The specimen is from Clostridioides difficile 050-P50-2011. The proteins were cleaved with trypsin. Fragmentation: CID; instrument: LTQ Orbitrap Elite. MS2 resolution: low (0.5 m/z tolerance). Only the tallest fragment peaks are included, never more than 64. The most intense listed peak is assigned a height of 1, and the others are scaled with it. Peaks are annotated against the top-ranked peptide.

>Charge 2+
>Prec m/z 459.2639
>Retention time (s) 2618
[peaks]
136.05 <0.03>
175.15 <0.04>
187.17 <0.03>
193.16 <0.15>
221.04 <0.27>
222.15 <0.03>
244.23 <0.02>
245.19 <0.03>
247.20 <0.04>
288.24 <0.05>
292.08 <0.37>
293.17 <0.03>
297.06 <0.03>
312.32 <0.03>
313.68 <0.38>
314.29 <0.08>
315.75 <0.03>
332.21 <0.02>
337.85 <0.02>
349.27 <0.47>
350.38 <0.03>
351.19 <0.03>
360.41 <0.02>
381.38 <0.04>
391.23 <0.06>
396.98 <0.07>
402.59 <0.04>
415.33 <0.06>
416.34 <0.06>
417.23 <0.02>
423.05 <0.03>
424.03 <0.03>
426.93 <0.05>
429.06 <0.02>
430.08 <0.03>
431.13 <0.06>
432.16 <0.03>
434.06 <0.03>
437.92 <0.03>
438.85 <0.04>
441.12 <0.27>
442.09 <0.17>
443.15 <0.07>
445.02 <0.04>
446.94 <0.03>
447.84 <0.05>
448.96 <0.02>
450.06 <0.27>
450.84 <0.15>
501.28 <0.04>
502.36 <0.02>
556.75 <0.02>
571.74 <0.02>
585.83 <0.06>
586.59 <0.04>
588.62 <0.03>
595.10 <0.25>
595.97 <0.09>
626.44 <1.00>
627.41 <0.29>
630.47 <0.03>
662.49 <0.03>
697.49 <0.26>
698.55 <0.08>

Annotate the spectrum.
175.15 is y1 | 288.24 is y2 | 416.34 is y3 | 626.44 is y5 | 313.68 is y5++ | 697.49 is y6 | 349.27 is y6++ | 221.04 is b2 | 292.08 is b3 | 193.16 is a2 | 450.06 is prec-H2O++ | 136.05 is imm Y | 417.23 is y3 13C | 627.41 is y5 13C | 698.55 is y6 13C

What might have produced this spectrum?
GYAPLQIR - 99%

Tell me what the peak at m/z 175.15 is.
m/z 175.15 corresponds to y1, i.e. the last residue (R), charge 1+.